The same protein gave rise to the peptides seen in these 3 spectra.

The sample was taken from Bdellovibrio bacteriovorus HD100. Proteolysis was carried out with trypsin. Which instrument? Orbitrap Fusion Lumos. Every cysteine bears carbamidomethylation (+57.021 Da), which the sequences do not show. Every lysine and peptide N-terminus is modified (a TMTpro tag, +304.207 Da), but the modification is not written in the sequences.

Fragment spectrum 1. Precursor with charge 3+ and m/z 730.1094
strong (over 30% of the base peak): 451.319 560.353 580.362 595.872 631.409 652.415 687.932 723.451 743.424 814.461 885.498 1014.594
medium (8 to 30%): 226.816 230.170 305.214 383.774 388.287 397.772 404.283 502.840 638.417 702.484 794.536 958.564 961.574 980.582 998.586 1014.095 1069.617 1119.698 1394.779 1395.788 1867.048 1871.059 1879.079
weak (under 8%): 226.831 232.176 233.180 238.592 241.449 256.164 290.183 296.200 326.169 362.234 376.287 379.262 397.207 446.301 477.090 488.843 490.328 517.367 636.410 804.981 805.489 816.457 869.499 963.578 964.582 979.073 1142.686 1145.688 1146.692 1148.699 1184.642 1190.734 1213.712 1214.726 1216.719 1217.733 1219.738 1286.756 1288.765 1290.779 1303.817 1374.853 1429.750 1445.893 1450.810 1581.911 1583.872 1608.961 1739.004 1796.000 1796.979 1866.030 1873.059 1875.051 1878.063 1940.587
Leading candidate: GKPLDAIAAYEK
Match probability: 99%
Peak labels:
y1 451.319
y2 580.362
y3 743.424
y4 814.461
y5 885.498
y6 998.586
y7 1069.617
y8 1184.642
y10 1394.779
b1 362.234
b2 794.536
b2^2 397.772
b3^2 446.301
b4^2 502.840
b5 1119.698
b5^2 560.353
b6 1190.734
b6^2 595.872
b7 1303.817
b7^2 652.415
b8 1374.853
b8^2 687.932
b9 1445.893
b9^2 723.451
b10 1608.961
b10^2 804.981
b11^2 869.499
internal AIA 256.164
internal PLD 326.169
internal PLDA 397.207
cleaved tag 305.214
b10^2 13C 805.489
y10 13C 1395.788

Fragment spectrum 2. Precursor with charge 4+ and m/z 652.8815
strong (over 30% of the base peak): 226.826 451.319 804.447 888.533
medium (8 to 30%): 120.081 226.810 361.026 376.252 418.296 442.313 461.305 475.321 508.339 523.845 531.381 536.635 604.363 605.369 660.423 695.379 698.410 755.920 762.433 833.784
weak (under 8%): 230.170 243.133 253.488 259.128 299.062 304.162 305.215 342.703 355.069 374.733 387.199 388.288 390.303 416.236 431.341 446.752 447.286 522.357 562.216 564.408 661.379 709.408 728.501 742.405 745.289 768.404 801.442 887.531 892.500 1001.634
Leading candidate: ILELDIPDGEYYKK
Match probability: 99%
Peak labels:
y1 451.319
y2^2 442.313
y3^2 523.845
y4^2 605.369
y6^2 698.410
y7^2 755.920
y8^2 804.447
y8^3 536.635
b1 418.296
b2 531.381
b3 660.423
b5 888.533
y5-NH3^2 661.379
a1 390.303
internal LE 243.133
internal PDGEY 562.216
cleaved tag 305.215

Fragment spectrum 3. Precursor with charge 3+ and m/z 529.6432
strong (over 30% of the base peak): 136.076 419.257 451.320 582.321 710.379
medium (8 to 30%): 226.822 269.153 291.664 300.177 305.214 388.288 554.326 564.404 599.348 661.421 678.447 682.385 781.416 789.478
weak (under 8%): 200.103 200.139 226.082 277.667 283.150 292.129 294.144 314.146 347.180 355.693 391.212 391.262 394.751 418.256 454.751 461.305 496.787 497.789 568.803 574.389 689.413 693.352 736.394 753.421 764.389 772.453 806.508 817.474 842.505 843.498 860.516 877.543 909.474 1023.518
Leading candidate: NYQAQNLK
Match probability: 99%
Peak labels:
y1 451.320
y2 564.404
y3 678.447
y4 806.508
y5 877.543
b1 419.257
b2 582.321
b3 710.379
b4 781.416
b5 909.474
b6 1023.518
y3-NH3 661.421
y4-NH3 789.478
y5-NH3 860.516
b3-NH3 693.352
b4-NH3 764.389
a1 391.262
a2 554.326
a3 682.385
a4 753.421
internal QA 200.103
internal YQ 292.129
internal AQN 314.146
immonium Y 136.076
cleaved tag 305.214

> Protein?
FHA domain-containing protein (Bd0474, Q6MQJ2).

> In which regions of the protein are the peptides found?
GKPLDAIAAYEK (525-536), NYQAQNLK (577-584), ILELDIPDGEYYKK (650-663).

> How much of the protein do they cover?
5% (34 of 674 residues).